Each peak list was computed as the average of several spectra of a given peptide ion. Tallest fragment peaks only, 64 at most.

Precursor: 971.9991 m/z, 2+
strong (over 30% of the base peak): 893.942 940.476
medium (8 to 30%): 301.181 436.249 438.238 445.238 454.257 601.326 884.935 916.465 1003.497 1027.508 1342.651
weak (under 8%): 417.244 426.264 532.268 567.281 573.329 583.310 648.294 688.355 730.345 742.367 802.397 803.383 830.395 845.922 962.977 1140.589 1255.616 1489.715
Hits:
1) GVPSLFSDLSPLYEHPGK (99%)
Modifications: none
Elemental formula: C90H135N21O27
Calculated mass: 1941.9836 Da
Cleavages seen: 11 of 17
Order not fixed by the main ion series: G1-V2, P3-L5, P11-L12, P16-K18
Labelled peaks: y(3) at 301.181; a(5) at 426.264; b(5)-18 at 436.249; y(4) at 438.238; internal-PSLF at 445.238; b(5) at 454.257; internal-PSLFS at 532.268; y(5) at 567.281; a(6) at 573.329; b(6)-18 at 583.310; b(6) at 601.326; b(7) at 688.355; y(6) at 730.345; b(8) at 803.383; y(16)-18^2 at 884.935; y(16)^2 at 893.942; b(9) at 916.465; y(8) at 940.476; parent-18^2 at 962.977; b(10) at 1003.497; y(9) at 1027.508; y(10) at 1140.589; y(11) at 1255.616; y(12) at 1342.651; y(13) at 1489.715

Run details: Taxonomy: Zea mays. The peptide ions were fragmented by CID.